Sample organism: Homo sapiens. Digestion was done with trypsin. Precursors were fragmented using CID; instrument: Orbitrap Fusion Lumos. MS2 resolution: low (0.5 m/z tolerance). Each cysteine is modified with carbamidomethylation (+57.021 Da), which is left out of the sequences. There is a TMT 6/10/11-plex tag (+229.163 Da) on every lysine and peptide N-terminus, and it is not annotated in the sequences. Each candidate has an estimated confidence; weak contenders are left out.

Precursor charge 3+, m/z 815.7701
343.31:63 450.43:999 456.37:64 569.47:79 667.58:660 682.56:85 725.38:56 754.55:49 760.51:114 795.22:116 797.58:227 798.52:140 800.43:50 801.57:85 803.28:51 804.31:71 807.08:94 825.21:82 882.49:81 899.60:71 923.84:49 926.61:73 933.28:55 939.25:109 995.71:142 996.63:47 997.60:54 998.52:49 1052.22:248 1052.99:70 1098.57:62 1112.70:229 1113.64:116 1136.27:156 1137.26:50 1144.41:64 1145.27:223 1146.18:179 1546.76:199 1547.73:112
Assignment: IIILDEADSMTDGAQQALRR
P(correct): 99%
Modifications: only the fixed ones; Elemental formula: C100[13C]4H178N29[15N]O35S; Calculated mass: 2444.2896 Da; Error: -0.5 ppm; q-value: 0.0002; Protein: Replication factor C subunit 2 (RFC2, P35250); Protein positions: 137-156; Organism: Homo sapiens; Measured neutral mass: 2444.288 Da
Fragment annotation: {"y8": 899.60, "y8^2": 450.43, "y12^2": 667.58, "y14^2": 760.51, "y15^2": 825.21, "y17^2": 939.25, "y18^2": 995.71, "y19^2": 1052.22, "b1": 343.31, "b2": 456.37, "b3": 569.47, "b4": 682.56, "b5": 797.58, "b6": 926.61, "b8": 1112.70, "b12": 1546.76, "b19^2": 1136.27, "y6-NH3": 754.55, "y10-NH3": 1098.57, "y16^2 or y8-NH3": 882.49, "b5 M+1": 798.52, "b8 M+1": 1113.64, "b12 M+1": 1547.73}